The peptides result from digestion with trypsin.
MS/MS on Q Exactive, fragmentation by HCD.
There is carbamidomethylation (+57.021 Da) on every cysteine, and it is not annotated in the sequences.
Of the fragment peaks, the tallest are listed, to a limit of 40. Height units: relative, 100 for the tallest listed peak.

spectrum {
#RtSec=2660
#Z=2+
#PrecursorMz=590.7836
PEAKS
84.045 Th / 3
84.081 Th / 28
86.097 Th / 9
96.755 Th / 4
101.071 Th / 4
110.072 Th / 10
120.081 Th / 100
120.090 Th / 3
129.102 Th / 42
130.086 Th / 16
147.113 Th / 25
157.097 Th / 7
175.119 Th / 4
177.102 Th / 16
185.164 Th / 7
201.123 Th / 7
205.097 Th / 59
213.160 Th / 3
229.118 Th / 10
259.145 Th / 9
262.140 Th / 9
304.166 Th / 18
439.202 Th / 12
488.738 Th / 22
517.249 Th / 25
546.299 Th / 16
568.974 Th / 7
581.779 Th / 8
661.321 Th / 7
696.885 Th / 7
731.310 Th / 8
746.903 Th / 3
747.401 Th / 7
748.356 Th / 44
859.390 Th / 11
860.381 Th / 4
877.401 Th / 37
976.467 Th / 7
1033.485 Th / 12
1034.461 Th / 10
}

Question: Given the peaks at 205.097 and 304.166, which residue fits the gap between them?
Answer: Taking the difference yields 99.069, in agreement with valine (V), residue mass 99.068.

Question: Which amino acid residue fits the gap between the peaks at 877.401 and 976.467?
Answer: A difference of 99.066 is observed; it matches valine (V), residue mass 99.068.

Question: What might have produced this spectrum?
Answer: FGVESDRQDK - 99%

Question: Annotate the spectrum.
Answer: 84.045 (immonium E-H2O), 84.081 (immonium K-NH3), 101.071 (immonium Q), 120.081 (immonium F), 129.102 (y_1-H2O), 130.086 (y_1-NH3), 147.113 (y_1), 157.097 (GV internal), 177.102 (a_2), 201.123 (VE-CO internal), 205.097 (b_2), 229.118 (VE internal), 262.140 (y_2), 304.166 (b_3), 439.202 (y_7²⁺), 488.738 (y_8²⁺), 517.249 (y_9²⁺), 546.299 (y_4), 581.779 (parent-H2O²⁺), 661.321 (y_5), 748.356 (y_6), 859.390 (y_7-H2O), 860.381 (y_7-NH3), 877.401 (y_7), 976.467 (y_8), 1033.485 (y_9), 1034.461 (b_9)

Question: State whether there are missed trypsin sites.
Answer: 1 found, after R7.